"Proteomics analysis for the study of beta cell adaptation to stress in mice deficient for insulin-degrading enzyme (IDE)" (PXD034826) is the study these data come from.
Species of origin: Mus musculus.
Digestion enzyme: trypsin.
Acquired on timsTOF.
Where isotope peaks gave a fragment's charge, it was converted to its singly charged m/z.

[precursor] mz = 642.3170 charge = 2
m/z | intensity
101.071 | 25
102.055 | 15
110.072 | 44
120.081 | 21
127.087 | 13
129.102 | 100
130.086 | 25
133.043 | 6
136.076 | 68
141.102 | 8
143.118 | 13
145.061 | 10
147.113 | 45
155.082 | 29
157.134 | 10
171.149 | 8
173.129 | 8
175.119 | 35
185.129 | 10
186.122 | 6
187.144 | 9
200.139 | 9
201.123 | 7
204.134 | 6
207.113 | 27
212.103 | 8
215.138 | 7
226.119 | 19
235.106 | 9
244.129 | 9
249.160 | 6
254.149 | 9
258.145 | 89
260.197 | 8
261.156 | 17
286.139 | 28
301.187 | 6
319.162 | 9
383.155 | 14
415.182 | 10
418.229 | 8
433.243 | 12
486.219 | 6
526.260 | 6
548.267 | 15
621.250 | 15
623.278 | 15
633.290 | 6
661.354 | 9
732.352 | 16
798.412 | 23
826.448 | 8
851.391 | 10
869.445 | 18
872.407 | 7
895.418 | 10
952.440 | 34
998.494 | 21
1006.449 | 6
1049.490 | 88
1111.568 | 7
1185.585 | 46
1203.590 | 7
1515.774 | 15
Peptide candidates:
#1 [+57.0215]-DLEAHIDTANK, 80%
#2 D[+57.0215]LEAHIDTANK, 10%
The site of the modification is ambiguous.
Organism: Mus musculus
Peak annotations under the best match: y1 147.11, y2 261.16, y4 433.24, y5 548.27, y6 661.35, y7 798.41, y8 869.45, y9 998.49, y10 1111.57, b2 286.14, b3 415.18, b4 486.22, b5 623.28, b7 851.39, b8 952.44, y1-H2O 129.10, y1-NH3 130.09, y2-NH3 244.13, a1 145.06, a2 258.15, imm(E) 102.06, imm(H) 110.07